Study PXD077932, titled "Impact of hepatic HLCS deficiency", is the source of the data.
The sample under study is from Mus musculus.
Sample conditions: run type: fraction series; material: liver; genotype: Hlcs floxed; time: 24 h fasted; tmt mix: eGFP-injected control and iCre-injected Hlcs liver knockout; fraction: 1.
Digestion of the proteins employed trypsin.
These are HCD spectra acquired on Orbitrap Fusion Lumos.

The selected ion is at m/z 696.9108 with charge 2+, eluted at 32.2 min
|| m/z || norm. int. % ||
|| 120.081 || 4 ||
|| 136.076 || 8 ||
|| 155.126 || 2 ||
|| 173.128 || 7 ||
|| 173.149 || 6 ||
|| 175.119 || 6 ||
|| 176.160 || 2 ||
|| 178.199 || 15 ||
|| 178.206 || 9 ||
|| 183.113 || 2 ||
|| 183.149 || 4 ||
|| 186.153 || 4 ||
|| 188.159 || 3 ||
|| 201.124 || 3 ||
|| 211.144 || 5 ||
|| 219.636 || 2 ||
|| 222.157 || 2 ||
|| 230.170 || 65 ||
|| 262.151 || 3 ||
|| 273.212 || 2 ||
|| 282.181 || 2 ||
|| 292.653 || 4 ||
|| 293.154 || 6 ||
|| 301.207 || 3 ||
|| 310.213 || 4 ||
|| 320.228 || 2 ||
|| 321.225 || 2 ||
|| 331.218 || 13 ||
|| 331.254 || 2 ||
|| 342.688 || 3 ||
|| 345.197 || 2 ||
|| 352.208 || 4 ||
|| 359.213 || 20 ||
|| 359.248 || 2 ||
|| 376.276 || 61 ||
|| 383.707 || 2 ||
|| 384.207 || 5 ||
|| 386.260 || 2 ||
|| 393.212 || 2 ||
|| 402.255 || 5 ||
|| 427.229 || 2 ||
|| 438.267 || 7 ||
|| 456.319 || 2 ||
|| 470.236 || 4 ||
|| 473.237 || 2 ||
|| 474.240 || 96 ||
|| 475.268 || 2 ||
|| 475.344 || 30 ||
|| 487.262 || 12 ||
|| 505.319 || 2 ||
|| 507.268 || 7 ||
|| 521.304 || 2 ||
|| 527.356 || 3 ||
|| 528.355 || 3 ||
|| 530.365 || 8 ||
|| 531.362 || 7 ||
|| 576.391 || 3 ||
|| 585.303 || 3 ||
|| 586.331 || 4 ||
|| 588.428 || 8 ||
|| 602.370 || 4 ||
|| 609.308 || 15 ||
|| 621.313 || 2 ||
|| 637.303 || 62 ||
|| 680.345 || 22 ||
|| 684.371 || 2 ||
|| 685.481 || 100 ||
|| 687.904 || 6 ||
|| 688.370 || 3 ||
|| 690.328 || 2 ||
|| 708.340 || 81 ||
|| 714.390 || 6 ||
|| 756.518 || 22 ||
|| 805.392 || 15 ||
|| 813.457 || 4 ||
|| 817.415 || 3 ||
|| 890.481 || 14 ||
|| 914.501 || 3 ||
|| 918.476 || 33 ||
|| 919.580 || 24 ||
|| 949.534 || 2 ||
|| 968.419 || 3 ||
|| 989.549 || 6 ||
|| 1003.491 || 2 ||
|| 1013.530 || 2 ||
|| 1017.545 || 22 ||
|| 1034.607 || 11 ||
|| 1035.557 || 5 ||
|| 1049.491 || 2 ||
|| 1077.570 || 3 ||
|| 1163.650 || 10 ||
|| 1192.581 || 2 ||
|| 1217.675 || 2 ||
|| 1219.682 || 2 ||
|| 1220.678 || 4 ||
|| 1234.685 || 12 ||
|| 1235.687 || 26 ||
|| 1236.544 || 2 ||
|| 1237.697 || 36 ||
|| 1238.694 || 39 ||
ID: (tmt)-EDYAPLVK(tmt) (secure, 99%)
Molecular formula: C59[13C]8H107N11[15N]2O18; Monoisotopic mass: 1391.8066 Da; Precursor mass error: +0.3 ppm; Explained intensity: 67%; Bond coverage: 7 of 7; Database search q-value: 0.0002; Protein match: ADP-ribosyl cyclase/cyclic ADP-ribose hydrolase 1 (Cd38, P56528); Position in protein: 108-115; Protein's organism: Mus musculus; Stretches of unproven order: none
Peak annotations:
136.08: imm Y
183.15: internal PL-CO
211.14: internal PL
230.17: tag ion
282.18: internal APL
310.21: internal PLV
331.22: a1
359.21: b1
359.25: y1-NH3
376.28: y1
474.24: b2
475.34: y2
588.43: y3
609.31: a3
637.30: b3
680.35: a4
685.48: y4
687.90: precursor-H2O++
690.33: b4-H2O
708.34: b4
756.52: y5
805.39: b5
890.48: a6
918.48: b6
919.58: y6
989.55: a7
1017.55: b7
1034.61: y7
Apparently also in the isolation window: (tmt)-AHM(ox)VTLDYTVQVPGTGR/3 at m/z 697.37, with y1 175.12, b2 438.27, y5 487.26, b3 585.30, y6 586.33, b4 684.37, y7 714.39, y8 813.46, y9 914.50, b7 1013.53, y10 1077.57